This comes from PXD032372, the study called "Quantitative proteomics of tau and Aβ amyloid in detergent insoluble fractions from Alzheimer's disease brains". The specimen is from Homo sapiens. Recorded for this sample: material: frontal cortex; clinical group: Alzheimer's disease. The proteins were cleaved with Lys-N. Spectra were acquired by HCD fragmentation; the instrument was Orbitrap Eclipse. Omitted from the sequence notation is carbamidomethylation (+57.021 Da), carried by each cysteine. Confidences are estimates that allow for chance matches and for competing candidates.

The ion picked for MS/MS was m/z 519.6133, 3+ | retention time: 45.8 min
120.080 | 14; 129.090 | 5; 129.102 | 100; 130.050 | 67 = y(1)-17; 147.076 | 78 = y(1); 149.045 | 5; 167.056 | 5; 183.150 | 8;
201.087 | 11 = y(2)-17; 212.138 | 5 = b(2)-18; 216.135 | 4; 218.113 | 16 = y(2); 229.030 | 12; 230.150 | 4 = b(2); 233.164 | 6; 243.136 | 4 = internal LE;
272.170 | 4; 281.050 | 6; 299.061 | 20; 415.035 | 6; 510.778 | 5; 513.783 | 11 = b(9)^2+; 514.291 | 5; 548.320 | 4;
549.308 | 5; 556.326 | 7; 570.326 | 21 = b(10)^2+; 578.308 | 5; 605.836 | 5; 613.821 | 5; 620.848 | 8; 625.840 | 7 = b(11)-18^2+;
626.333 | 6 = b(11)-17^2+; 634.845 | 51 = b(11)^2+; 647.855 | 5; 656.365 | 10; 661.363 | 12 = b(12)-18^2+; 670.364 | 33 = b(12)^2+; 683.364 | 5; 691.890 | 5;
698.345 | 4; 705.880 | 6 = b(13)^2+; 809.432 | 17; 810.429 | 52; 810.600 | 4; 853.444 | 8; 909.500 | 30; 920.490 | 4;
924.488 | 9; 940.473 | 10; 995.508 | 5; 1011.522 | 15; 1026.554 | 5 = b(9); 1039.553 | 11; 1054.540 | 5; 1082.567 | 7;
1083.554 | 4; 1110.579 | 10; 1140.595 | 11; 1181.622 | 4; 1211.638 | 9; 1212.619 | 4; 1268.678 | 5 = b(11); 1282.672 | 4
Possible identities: {"KTVSPDRLELEAAQ": "90%"}
Explained intensity: 41% | Bonds covered: 6 of 13 | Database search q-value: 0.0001 | Source protein: Importin subunit beta-1 (KPNB1, Q14974)